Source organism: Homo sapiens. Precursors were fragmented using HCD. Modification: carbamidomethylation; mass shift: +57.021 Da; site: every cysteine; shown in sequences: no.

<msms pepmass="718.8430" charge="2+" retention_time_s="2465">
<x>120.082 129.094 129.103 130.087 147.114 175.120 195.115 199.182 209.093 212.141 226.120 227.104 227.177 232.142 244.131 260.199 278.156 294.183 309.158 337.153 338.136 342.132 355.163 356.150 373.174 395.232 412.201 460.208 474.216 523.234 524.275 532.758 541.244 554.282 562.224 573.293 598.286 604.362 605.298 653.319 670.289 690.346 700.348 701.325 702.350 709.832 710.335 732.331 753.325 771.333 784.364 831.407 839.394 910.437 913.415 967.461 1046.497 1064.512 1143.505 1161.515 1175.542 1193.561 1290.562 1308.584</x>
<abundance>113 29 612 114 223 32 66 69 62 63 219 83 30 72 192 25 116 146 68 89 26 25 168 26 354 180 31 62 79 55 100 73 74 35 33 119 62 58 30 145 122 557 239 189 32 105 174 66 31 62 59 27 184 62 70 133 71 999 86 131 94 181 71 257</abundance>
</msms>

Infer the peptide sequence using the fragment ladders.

The precursor has m/z 718.8430 and charge 2+, which gives a neutral mass of 1435.671 Da.

y-ion series, C-terminus onward, starting at 19.018 (water plus a proton):
y1 147.114: +128.096 = K
y2 294.183: +147.069 = F
y3 395.232: +101.049 = T
y4 524.275: +129.043 = E
y5 653.319: +129.044 = E
y6 839.394: +186.075 = W
y7 910.437: +71.043 = A
y8 967.461: +57.024 = G
y9 1064.512: +97.051 = P
y10 1193.561: +129.049 = E
y11 1308.584: +115.023 = D
Step from the final y ion to the whole peptide (MH+): 128.09 = K

We read the b series from the N-terminus, starting from a proton (1.007):
b2 244.131: +243.124 = a gap that fits D + K, or R + S (order open)
b3 373.174: +129.043 = E
b 598.286: +225.112 = a gap that fits P + Q (order open)
b 784.364: +186.078 = W
b 913.415: +129.051 = E
b 1143.505: +230.090 = a gap that fits E + T, or M + V (order open)
b 1290.562: +147.057 = F
Taking water and the last b ion from MH+ leaves 128.11 = K

The peptide assignment is KDEPGAWEETFK, for which the calculated mass is 1435.662 Da.

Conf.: confident, 99%
Fragment assignments: 120.08 Imm-F | 129.10 y1-H2O | 130.09 y1-NH3 | 147.11 y1 | 226.12 b2-H2O | 227.10 b2-NH3 | 244.13 b2 | 294.18 y2 | 342.13 internal-DEP | 355.16 b3-H2O | 356.15 b3-NH3 | 373.17 b3 | 395.23 y3 | 412.20 internal-PGAW | 524.28 y4 | 532.76 y9^2 | 541.24 internal-PGAWE | 598.29 b6 | 653.32 y5 | 670.29 internal-PGAWEE | 709.83 parent-H2O^2 | 710.34 parent-NH3^2 | 784.36 b7 | 839.39 y6 | 910.44 y7 | 913.42 b8 | 967.46 y8 | 1046.50 y9-H2O | 1064.51 y9 | 1143.51 b10 | 1175.54 y10-H2O | 1193.56 y10 | 1290.56 b11 | 1308.58 y11